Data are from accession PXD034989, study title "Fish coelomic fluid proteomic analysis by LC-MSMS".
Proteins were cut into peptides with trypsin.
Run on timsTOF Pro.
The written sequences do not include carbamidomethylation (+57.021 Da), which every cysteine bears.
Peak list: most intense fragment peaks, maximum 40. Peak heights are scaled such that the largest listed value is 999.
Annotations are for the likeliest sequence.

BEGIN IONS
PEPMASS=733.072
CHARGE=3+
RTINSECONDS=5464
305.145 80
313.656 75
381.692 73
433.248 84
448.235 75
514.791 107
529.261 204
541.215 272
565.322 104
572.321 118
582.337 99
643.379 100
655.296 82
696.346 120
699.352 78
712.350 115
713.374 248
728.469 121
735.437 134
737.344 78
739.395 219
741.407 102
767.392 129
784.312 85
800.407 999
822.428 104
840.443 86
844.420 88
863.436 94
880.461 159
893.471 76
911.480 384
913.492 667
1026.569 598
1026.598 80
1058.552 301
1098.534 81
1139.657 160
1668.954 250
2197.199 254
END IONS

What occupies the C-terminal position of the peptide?
It is lysine (K).

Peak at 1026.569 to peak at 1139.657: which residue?
For a gap of 113.088, the match is leucine or isoleucine (L/I), with residue mass 113.084.

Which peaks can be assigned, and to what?
582.337 is y5+, 713.374 is y6+ +M, 800.407 is y7+ +S, 913.492 is y8+ +I, 1026.569 is y9+ +L, 1139.657 is y10+ +I, 1668.954 is y15+, 529.261 is b5+, 313.656 is b6++ +P, 739.395 is b7+ +L, 840.443 is b8+ +T, 911.480 is b9+ +A, 1058.552 is b10+ +F, 696.346 is y6-NH3+, 305.145 is b6-NH3++, 822.428 is b8-H2O+, 893.471 is b9-H2O+, 2197.199 is precursor+, 643.379 is int PLTAFI

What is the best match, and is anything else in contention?
AKDDVPLTAFILISMNHALK
Estimated probability: 0.99

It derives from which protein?
Complement C4 (c4, A0A6P6LD37, Carassius auratus), residues 1123 to 1142 (other genes whose proteins hold it: 7).